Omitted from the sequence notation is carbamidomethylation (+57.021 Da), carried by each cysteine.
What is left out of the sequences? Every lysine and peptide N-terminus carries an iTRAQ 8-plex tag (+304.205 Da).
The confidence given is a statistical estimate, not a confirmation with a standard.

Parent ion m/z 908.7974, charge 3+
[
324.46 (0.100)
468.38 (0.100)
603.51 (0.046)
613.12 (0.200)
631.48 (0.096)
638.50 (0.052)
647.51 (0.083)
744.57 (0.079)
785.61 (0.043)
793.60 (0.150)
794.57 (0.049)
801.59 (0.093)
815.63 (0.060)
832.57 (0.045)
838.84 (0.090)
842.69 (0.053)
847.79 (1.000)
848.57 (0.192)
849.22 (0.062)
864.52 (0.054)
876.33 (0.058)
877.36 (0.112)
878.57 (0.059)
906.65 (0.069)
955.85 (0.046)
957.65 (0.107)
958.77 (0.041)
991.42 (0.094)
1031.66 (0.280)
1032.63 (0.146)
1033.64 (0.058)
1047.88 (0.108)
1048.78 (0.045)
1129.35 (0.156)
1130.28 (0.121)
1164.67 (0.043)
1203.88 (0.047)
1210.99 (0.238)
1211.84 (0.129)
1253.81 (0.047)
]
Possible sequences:
1) YYLATDPVTGDLYVSDTNTRR: 90%
Chemical formula: C113[13C]7H186N31[15N]O40 | Theoretical neutral mass: 2723.3709 Da | Neutral mass: 2723.370 Da
Identified fragments: y5 (647.51), y5++ (324.46), y10++ (613.12), y15++ (847.79), y17++ (955.85), y18++ (991.42), y19++ (1047.88), y20++ (1129.35), b1 (468.38), b2 (631.48), b3 (744.57), b4 (815.63), b6 (1031.66), y7-NH3 (832.57), a2 (603.51), b6 isotope (1032.63)

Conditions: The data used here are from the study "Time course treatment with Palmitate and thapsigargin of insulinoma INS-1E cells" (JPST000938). The biological material was derived from Rattus rattus. Sample conditions: material: INS-1E insulinoma cells; strain: INS-1E. The digestion used trypsin. Fragment spectra were generated by CID and measured on LTQ Orbitrap Velos. MS2 resolution: low (0.5 m/z tolerance).